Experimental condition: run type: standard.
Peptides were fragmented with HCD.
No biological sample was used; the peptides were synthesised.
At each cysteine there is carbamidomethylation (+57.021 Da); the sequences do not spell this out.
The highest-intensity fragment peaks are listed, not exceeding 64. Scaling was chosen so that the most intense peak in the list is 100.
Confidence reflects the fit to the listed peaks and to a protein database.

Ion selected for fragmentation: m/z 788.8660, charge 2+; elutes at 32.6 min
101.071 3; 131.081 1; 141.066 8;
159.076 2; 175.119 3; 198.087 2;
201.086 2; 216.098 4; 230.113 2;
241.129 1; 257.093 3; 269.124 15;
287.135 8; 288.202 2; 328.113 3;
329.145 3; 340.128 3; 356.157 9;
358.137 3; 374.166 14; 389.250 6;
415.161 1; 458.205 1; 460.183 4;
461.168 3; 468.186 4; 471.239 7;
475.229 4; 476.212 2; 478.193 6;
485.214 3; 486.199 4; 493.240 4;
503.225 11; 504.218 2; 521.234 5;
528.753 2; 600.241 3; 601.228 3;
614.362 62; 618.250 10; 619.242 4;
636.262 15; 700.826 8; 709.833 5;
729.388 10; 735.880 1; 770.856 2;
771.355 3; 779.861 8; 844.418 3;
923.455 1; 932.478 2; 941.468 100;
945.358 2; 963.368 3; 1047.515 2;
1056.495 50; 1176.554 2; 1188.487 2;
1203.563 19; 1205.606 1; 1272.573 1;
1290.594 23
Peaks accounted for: 941.47 (y9); 614.36 (y6); 1056.50 (y10); 1290.59 (y12); 1203.56 (y11); 636.26 (b6); 269.12 (b3-H2O); 374.17 (b4); 503.23 (b5-H2O); 729.39 (y7); 618.25 (b6-H2O); 356.16 (b4-H2O); 779.86 (parent-H2O^2); 700.83 (y13-H2O^2); 287.14 (b3); 141.07 (b2-H2O); 471.24 (y9^2); 478.19 (internal QSFD); 389.25 (y3); 709.83 (y13^2); 521.23 (b5); 493.24 (a5); 216.10 (internal QS); 963.37 (b9); 844.42 (y8); 175.12 (y1); 328.11 (internal DPD); 101.07 (imm. Q); 288.20 (y2); 159.08 (b2); 945.36 (b9-H2O); 528.75 (y10^2); 230.11 (internal TQ); 198.09 (internal QS-H2O); 1188.49 (b12); 131.08 (a2); 923.46 (y9-H2O); 1272.57 (y12-H2O)
Assignment: GTQSFDPDDPGATLR [high, 99%]
Modified residues: none | Mass error: +0.6 ppm | Intensity explained: 87%